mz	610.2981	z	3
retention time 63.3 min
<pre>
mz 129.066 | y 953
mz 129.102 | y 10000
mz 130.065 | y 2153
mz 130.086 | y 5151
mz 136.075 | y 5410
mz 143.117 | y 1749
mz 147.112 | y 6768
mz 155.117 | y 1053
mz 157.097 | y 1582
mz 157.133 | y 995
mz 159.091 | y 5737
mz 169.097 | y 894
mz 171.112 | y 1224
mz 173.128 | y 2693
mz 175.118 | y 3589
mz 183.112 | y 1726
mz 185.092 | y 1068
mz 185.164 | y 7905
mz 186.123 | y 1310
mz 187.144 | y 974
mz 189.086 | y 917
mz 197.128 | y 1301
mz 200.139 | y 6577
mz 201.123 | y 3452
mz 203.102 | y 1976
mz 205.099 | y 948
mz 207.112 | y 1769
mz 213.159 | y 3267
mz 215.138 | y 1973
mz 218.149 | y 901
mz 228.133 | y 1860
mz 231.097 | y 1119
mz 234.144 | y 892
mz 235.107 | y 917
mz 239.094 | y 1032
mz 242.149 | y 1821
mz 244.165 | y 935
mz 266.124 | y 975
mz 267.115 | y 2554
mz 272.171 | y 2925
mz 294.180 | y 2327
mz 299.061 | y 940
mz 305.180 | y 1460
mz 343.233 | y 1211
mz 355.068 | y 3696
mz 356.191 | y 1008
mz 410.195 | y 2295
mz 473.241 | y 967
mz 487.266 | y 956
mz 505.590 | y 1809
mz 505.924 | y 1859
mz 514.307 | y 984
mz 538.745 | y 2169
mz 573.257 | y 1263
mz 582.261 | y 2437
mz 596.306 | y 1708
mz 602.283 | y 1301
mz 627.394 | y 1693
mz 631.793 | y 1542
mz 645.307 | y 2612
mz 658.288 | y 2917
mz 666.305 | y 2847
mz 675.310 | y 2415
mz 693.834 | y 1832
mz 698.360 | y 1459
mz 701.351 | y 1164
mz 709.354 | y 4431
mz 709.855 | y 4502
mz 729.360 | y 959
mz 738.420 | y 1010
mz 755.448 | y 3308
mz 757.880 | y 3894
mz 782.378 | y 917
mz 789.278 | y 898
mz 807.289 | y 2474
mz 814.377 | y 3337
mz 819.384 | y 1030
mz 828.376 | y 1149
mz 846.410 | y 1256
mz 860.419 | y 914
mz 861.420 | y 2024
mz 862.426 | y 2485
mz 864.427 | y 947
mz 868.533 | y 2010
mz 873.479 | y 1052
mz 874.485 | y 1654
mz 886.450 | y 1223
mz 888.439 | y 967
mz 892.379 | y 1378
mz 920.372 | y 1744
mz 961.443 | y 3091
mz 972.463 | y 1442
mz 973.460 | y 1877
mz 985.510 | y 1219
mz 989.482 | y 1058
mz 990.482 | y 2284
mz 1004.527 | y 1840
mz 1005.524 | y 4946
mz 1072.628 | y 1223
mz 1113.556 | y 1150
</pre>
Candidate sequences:
- HQRPQGDQESVSWFK (99%)
Calculated mass: 1827.8652 Da
Precursor mass error: +3.9 ppm
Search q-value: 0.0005
Protein: Sugar phosphate phosphatase (ARMT1, A0A671VN35)
Protein positions: 102-116
Precursor neutral mass: 1827.872 Da
Residues whose order the peaks leave open: R3-D7, Q8-E9
Assignments:
147.112	y1
294.180	y2
782.378	y13++
846.410	y14++
266.124	b2
819.384	b7
410.195	b7++
538.745	b9++
582.261	b10++
631.793	b11++
675.310	b12++
129.102	y1-H2O
130.086	y1-NH3
864.427	y7-H2O
203.102	b3-NH3++
573.257	b10-H2O++
666.305	b12-H2O++
159.091	imm W
Another precursor seems to contribute: RGENSNVGFIQLNRPK, 3+, precursor 610.33. Ions: y2 244.165, y4 514.307, y5 627.394, b6 658.288, y6 755.448, b8 814.377, y7 868.533, b9 961.443, y9 1072.628

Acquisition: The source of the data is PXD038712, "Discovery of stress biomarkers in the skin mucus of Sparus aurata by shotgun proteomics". Organism of origin: Sparus aurata. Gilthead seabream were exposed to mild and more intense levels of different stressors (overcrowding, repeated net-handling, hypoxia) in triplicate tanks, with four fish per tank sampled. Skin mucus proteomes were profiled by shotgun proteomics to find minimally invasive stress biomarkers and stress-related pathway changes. Conditions of this sample: material: skin mucus; treatment: hypoxia. The peptides result from digestion with trypsin. Data were collected on Q Exactive.